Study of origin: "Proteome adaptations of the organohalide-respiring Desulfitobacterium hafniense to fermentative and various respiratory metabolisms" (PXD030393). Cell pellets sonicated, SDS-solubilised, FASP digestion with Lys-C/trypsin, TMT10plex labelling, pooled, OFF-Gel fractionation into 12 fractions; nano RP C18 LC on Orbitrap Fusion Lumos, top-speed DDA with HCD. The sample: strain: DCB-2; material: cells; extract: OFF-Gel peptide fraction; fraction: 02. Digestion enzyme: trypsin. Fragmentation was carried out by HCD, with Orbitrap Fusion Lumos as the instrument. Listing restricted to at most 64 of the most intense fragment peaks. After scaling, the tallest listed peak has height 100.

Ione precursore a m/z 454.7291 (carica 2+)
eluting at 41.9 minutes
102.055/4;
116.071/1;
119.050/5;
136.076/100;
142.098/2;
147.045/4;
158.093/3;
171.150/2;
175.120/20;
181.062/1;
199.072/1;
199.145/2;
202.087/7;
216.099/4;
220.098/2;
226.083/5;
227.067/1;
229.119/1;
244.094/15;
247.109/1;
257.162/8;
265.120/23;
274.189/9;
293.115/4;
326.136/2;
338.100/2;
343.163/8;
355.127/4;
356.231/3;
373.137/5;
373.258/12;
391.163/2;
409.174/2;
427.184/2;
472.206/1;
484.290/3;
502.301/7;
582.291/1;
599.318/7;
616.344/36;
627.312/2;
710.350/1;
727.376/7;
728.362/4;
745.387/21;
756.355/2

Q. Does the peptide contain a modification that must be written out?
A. The answer is no.

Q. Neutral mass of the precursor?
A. 907.444 Da, calculated as (m/z − 1.00728) × 2.

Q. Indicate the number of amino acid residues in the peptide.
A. Length: 7 residues.

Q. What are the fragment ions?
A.
| m/z | ion |
|---|---|
| 102.06 | imm E |
| 136.08 | imm Y |
| 158.09 | y1-NH3 |
| 171.15 | internal-VV-CO |
| 175.12 | y1 |
| 199.15 | internal-VV |
| 216.10 | internal-EN-CO |
| 226.08 | internal-EN-H2O |
| 229.12 | internal-EV |
| 244.09 | internal-EN |
| 257.16 | y2-NH3 |
| 265.12 | a2 |
| 274.19 | y2 |
| 293.12 | b2 |
| 343.16 | internal-NEV |
| 355.13 | internal-ENE-H2O |
| 356.23 | y3-NH3 |
| 373.14 | internal-ENE |
| 373.26 | y3 |
| 472.21 | internal-ENEV |
| 484.29 | y4-H2O |
| 502.30 | y4 |
| 599.32 | y5-NH3 |
| 616.34 | y5 |
| 727.38 | y6-H2O |
| 728.36 | y6-NH3 |
| 745.39 | y6 |

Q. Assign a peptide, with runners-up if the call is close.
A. YENEVVR
How sure: very strong, 99%

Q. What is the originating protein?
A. Large ribosomal subunit protein uL6 (rplF, B8G1Y1), residues 164 to 170.

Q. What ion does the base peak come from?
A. m/z 136.076 represents imm Y, namely the immonium ion of tyrosine.